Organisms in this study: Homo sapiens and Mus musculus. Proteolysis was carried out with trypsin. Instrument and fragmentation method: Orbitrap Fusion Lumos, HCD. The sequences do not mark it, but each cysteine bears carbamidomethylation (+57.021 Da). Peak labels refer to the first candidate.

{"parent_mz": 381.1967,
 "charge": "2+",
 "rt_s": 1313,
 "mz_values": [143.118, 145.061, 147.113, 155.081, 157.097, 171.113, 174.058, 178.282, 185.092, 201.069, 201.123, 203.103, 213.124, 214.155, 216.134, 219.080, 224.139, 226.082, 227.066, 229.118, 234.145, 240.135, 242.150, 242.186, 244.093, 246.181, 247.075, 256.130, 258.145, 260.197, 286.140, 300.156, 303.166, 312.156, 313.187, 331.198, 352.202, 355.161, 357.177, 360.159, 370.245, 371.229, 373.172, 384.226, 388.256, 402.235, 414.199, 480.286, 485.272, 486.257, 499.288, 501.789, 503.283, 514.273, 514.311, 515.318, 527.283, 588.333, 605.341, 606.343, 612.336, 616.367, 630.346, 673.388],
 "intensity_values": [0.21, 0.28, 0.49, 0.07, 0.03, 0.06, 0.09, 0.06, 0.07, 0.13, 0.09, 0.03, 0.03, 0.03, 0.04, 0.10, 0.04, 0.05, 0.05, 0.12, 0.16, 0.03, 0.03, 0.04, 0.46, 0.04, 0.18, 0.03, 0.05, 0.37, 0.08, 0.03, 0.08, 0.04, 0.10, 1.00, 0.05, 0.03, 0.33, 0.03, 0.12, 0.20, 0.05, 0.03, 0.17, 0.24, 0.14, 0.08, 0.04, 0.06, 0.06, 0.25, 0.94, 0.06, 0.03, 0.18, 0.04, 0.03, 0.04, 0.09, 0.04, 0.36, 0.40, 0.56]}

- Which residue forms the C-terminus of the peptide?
  It is lysine (K).

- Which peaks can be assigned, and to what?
  * 147.113 = y(1) +K
* 234.145 = y(2) +S
* 331.198 = y(3) +P
* 402.235 = y(4) +A
* 515.318 = y(5) +L
* 630.346 = y(6) +D
* 247.075 = b(2) +MD
* 360.159 = b(3) +L
* 216.134 = y(2)-H2O
* 313.187 = y(3)-H2O
* 384.226 = y(4)-H2O
* 612.336 = y(6)-H2O
* 219.080 = a(2)
* 256.130 = APS internal
* 300.156 = DLA internal

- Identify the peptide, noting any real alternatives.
  MDLAPSK - 99%

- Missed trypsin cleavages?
  No.

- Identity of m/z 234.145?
  The peak at m/z 234.145 is assigned to y(2), which represents the last 2 residues (SK), charge 1+.